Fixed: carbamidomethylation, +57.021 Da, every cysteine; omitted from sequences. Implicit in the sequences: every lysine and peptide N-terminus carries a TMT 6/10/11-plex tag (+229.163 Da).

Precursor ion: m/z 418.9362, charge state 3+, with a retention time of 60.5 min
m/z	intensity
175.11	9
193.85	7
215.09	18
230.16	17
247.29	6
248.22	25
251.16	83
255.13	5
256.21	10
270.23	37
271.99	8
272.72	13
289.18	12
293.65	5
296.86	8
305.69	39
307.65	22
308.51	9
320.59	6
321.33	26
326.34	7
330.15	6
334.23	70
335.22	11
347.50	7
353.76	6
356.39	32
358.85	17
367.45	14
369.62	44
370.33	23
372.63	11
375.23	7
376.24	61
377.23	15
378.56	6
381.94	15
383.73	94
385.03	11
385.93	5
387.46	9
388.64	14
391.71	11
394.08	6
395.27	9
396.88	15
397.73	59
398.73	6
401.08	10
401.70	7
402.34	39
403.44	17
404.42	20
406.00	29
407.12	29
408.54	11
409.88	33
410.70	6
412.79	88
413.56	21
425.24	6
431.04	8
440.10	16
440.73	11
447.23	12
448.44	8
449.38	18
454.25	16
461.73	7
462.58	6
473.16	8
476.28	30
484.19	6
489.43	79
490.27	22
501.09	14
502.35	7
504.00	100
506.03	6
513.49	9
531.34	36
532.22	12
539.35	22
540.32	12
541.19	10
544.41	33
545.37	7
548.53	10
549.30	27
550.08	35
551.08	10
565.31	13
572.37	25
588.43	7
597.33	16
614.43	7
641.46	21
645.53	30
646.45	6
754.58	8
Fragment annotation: {"376.24": "y1", "447.23": "y2", "544.41": "y3", "641.46": "y4", "321.33": "y4(2+)", "754.58": "y5", "251.16": "b2(2+)", "614.43": "b3", "356.39": "b4(2+)", "377.23": "y1 iso1", "545.37": "y3 iso1"}
Sequence: RDLPPAK - 0.99
Mods: only the fixed ones
Elemental formula: C51[13C]8H101N13[15N]2O14
Calculated monoisotopic mass: 1253.7862 Da
Precursor mass error: +0.5 ppm
Bonds covered: 5 of 6
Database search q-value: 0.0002
Source protein: Roundabout homolog 1 (ROBO1, Q9Y6N7)
Location: 1570-1576
Measured neutral mass: 1253.787 Da
Residues the ladder does not order: R1-D2

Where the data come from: The sample under study is from Homo sapiens. The protease used was trypsin. MS instrument: Orbitrap Fusion | fragmentation: CID. Fragments were measured at unit resolution, so match them within 0.5 m/z.